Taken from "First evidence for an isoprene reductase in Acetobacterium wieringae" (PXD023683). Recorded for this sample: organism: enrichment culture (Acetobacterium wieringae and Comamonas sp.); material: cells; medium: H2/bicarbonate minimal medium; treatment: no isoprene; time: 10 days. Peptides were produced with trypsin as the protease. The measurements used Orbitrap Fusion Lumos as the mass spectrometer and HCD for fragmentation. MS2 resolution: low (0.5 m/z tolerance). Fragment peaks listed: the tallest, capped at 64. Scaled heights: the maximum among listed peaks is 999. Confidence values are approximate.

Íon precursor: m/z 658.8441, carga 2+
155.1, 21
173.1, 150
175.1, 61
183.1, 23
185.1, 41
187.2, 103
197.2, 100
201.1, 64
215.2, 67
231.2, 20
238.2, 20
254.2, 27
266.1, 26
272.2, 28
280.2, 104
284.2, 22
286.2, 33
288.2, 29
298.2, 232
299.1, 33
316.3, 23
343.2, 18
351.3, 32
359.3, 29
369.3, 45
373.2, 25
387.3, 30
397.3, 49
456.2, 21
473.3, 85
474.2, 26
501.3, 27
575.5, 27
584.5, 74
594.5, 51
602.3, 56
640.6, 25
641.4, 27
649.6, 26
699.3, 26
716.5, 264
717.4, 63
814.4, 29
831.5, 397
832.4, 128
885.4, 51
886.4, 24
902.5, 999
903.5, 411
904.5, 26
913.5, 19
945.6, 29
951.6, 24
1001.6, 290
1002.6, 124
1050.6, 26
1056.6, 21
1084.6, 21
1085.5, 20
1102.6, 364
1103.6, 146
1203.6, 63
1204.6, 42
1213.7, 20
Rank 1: LTTVADNENALR (99%)
Modified residues: none; Molecular formula: C54H93N17O21; Intensity explained: 79%; Cleavages seen: 10 of 11; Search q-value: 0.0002; Order not fixed by the main ion series: A10-L11
Labelled peaks:
175.1: y1
187.2: a2
197.2: b2-H2O
215.2: b2
298.2: b3-H2O
316.3: b3
359.3: y3
387.3: a4
397.3: b4-H2O
456.2: y4-NH3
473.3: y4
474.2: y4 13C
501.3: y9^2
602.3: y5
699.3: y6-NH3
716.5: y6
717.4: y6 13C
814.4: y7-NH3
831.5: y7
832.4: y7 13C
885.4: y8-NH3
886.4: y8-NH3 13C
902.5: y8
903.5: y8 13C
1001.6: y9
1002.6: y9 13C
1084.6: y10-H2O
1102.6: y10
1103.6: y10 13C
1203.6: y11
1204.6: y11 13C